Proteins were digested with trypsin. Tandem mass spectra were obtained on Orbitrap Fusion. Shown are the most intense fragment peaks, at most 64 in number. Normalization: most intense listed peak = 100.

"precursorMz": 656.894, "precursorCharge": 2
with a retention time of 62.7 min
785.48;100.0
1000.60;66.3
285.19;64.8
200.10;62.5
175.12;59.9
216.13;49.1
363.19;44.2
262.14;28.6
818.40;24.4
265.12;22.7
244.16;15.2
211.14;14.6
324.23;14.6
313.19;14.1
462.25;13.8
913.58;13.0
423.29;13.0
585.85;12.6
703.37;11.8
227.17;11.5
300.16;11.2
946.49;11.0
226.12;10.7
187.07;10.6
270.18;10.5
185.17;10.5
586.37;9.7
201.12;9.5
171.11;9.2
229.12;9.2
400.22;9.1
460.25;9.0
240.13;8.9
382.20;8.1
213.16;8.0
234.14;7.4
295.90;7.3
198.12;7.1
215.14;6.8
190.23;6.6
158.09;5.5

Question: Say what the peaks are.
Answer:
171.11: int GI
185.17: int LV-28
198.12: int SK-18
200.10: b3
201.12: int IS
211.14: int PL
213.16: int LV
216.13: int SK
227.17: int LL
262.14: y2
285.19: a4
313.19: b4
324.23: int PLL
363.19: y3
382.20: b5-18
400.22: b5
423.29: int PLLV
462.25: y4
585.85: y11^2
785.48: y7
913.58: y8
1000.60: y9

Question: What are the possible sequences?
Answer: AAGISKPLLVTDK
Conf.: very strong, 99%

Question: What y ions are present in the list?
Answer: y2, y3, y4, y7, y8, y9 and y11.

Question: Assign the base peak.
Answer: The signal at m/z 785.48 corresponds to y7, namely the last 7 residues (PLLVTDK), charge 1+.

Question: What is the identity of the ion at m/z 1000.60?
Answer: What appears at m/z 1000.60 is y9, namely the last 9 residues (SKPLLVTDK), charge 1+.

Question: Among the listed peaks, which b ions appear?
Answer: b3, b4 and b5.